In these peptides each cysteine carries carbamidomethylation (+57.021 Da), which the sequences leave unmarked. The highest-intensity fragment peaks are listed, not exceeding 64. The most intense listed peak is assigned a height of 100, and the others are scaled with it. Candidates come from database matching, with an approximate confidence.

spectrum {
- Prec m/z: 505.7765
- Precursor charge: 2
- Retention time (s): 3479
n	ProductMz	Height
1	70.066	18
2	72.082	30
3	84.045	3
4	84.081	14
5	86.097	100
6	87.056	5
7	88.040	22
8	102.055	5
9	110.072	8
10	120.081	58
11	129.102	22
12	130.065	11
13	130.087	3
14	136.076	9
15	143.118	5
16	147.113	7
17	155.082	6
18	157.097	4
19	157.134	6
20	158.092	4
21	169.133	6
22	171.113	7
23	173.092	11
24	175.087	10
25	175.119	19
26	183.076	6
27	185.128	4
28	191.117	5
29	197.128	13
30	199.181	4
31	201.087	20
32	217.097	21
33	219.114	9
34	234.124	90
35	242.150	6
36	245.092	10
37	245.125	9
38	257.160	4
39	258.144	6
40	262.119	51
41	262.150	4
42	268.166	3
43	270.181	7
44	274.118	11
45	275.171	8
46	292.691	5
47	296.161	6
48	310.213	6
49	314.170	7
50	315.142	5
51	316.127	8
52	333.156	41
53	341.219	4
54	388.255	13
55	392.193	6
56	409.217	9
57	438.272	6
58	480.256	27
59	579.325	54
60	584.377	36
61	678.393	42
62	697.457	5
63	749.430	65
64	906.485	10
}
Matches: {"NFAVVAFSR": 0.99}
Modified residues: none
Error: +3.9 ppm
Matched intensity: 55%
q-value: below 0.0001
Observed mass: 1009.538 Da
Stretches of unproven order: N1-F2
Assigned peaks:
mz,ion
72.082,V immonium
87.056,a1+
120.081,F immonium
143.118,AV-CO internal
158.092,y1-NH3+
171.113,AV internal
175.119,y1+
191.117,FA-CO internal
219.114,FA internal
234.124,a2+
245.092,b2-NH3+
245.125,y2-NH3+
262.119,b2+
262.150,y2+
270.181,AVV internal
315.142,b3-H2O+
316.127,b3-NH3+
333.156,b3+
341.219,AVVA internal
392.193,y3-NH3+
409.217,y3+
480.256,y4+
579.325,y5+
678.393,y6+
749.430,y7+
Apparently also in the isolation window: EALLPVIQK (2+, m/z 505.82): y1+ 147.113, b2+ 201.087, y2+ 275.171, b3+ 314.170, y3+ 388.255, y5+ 584.377, y6+ 697.457

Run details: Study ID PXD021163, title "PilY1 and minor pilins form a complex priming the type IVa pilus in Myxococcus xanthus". Source organism: Myxococcus xanthus DK 1622. Experimental condition: strain: DK1622 derivative. The enzyme used for digestion was trypsin. These spectra were measured on Q Exactive.